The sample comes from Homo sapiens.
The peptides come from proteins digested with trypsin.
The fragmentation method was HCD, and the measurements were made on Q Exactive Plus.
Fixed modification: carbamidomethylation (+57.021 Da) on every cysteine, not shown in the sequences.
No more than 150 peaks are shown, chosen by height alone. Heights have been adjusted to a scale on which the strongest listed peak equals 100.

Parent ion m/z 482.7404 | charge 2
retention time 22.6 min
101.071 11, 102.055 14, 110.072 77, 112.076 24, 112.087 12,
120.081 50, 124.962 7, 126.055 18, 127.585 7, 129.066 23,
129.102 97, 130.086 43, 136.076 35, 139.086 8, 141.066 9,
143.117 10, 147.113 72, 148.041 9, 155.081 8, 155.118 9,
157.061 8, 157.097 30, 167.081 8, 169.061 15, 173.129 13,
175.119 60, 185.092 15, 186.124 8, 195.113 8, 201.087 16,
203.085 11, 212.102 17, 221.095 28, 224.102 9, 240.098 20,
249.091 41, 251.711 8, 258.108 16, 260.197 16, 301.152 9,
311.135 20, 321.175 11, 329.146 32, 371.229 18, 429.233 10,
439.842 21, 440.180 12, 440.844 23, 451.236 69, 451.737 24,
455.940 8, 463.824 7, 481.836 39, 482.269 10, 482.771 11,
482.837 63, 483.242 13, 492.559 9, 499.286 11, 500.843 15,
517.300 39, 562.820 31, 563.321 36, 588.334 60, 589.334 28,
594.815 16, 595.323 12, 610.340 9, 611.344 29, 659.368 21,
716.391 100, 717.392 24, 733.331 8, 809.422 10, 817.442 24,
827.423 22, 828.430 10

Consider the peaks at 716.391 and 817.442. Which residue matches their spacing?
The difference is 101.051, which corresponds to threonine (T), residue mass 101.048.

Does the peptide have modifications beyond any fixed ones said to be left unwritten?
Yes, the peptide carries oxidation on M1.

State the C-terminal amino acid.
Lysine, i.e. K.

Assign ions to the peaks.
101.071	Imm-Q
102.055	Imm-E
129.102	y1-H2O
130.086	y1-NH3
147.113	y1
185.092	b2-CH4SO
221.095	a2
249.091	b2
260.197	y2
301.152	TGAA internal
311.135	AEQ-H2O internal
329.146	AEQ internal
371.229	y3-NH3
499.286	y4-H2O
517.300	y4
588.334	y5
589.334	y5+i
659.368	y6
716.391	y7
717.392	y7+i
817.442	y8

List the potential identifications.
M[Oxidation]TGAAEQIK
Assignment confidence: confident

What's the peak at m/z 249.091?
The peak at m/z 249.091 is b2: the first 2 residues (MT), charge 1+.

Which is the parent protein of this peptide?
Translationally-controlled tumor protein (TPT1, P13693), residues 115 to 123 (not unique: other genes encoding it, 1).

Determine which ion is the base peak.
The peak at m/z 716.391 comes from y7, that is, the last 7 residues (GAAEQIK), charge 1+.

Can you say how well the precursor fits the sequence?
The m/z should be 482.7420 in theory, so the error is -3.4 ppm.